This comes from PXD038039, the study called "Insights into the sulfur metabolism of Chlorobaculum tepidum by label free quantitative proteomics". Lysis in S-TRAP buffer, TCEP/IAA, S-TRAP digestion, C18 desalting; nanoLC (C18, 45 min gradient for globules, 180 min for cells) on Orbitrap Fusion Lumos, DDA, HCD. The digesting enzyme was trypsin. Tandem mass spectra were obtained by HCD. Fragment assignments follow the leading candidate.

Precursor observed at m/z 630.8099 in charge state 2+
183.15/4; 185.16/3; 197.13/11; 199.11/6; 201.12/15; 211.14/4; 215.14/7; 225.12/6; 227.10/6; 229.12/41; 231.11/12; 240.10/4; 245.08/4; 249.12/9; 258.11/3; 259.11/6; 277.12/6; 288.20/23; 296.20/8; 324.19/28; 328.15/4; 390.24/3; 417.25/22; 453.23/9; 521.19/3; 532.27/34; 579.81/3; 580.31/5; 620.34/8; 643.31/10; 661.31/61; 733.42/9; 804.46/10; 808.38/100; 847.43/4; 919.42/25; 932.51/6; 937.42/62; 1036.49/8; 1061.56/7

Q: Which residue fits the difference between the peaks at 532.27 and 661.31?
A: Here the gap is 129.04, a match for glutamate (E) with its residue mass of 129.04.

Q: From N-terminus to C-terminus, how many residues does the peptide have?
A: Residue count: 10.

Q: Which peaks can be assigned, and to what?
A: 288.20 [y2 +LR]; 417.25 [y3 +E]; 532.27 [y4 +D]; 661.31 [y5 +E]; 808.38 [y6 +F]; 937.42 [y7 +E]; 1036.49 [y8 +V]; 225.12 [b2 +(-17.03)-QI]; 324.19 [b3 +V]; 453.23 [b4 +E]; 643.31 [y5-18]; 919.42 [y7-18]; 197.13 [a2]; 296.20 [a3]; 201.12 [internal VE-28]; 229.12 [internal VE]; 245.08 [internal ED]; 249.12 [internal EF-28]; 259.11 [internal EF-18]; 277.12 [internal EF]; 521.19 [internal EFED]

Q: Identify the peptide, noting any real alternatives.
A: (-17.03)-QIVEFEDELR
How sure: 0.99

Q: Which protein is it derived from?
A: Carbamoyl-phosphate synthase, medium subunit (carB1, Q8KBW0), residues 477 to 486.

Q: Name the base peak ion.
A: The ion y6 accounts for m/z 808.38: the last 6 residues (FEDELR), charge 1+.